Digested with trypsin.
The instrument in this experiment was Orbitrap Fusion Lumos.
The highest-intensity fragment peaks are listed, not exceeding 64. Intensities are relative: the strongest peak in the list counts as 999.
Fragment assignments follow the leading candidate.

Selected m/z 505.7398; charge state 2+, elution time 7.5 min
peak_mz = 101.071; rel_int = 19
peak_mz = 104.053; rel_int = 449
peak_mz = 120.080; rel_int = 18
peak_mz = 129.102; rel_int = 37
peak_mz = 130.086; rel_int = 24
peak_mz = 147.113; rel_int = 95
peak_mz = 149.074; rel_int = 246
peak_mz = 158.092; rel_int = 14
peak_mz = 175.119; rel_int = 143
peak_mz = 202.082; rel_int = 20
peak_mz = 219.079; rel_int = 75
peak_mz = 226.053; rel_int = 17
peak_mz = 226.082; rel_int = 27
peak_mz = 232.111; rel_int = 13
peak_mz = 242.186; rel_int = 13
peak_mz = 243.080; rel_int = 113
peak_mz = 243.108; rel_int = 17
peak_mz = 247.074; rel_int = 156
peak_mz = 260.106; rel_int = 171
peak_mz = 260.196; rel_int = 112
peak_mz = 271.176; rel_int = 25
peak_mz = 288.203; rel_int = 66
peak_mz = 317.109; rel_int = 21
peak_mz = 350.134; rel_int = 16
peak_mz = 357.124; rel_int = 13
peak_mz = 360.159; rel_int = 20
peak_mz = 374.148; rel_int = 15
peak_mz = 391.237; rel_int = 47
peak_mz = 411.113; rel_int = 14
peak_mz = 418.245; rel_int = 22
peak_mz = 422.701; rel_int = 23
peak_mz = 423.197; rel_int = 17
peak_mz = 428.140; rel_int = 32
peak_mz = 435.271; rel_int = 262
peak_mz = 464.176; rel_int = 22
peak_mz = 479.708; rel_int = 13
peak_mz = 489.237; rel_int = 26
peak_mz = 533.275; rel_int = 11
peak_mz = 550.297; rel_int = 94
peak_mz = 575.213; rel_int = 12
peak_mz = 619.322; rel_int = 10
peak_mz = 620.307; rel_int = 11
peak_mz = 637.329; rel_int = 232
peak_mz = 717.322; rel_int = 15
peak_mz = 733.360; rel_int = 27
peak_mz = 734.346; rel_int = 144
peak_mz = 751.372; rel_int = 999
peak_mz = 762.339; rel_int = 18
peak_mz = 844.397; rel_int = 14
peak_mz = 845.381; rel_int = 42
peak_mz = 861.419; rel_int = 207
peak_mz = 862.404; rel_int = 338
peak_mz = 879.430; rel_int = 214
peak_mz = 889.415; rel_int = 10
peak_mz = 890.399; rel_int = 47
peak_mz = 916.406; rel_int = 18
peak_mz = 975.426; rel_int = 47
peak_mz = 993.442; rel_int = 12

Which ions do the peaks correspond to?
imm. Q (101.071), imm. M (104.053), imm. F (120.080), y1-NH3 (158.092), y1 (175.119), NS internal (202.082), a2 (232.111), b2-NH3 (243.080), QN internal (243.108), b2 (260.106), y2-NH3 (271.176), y2 (288.203), NSD internal (317.109), SDF internal (350.134), b3-NH3 (357.124), b3 (374.148), y3-NH3 (418.245), y3 (435.271), NSDF internal (464.176), y4-NH3 (533.275), y4 (550.297), y5-H2O (619.322), y5-NH3 (620.307), y5 (637.329), y6-H2O (733.360), y6-NH3 (734.346), y6 (751.372), y7-H2O (861.419), y7-NH3 (862.404), y7 (879.430)

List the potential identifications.
MQNSDFLR
Reliability: 99%

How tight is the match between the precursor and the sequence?
We calculate m/z 505.7398, so the error is -0.1 ppm.

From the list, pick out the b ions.
b2 and b3.

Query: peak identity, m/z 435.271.
That's y3 at m/z 435.271, in other words the last 3 residues (FLR), charge 1+.

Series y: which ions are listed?
y1, y2, y3, y4, y5, y6 and y7.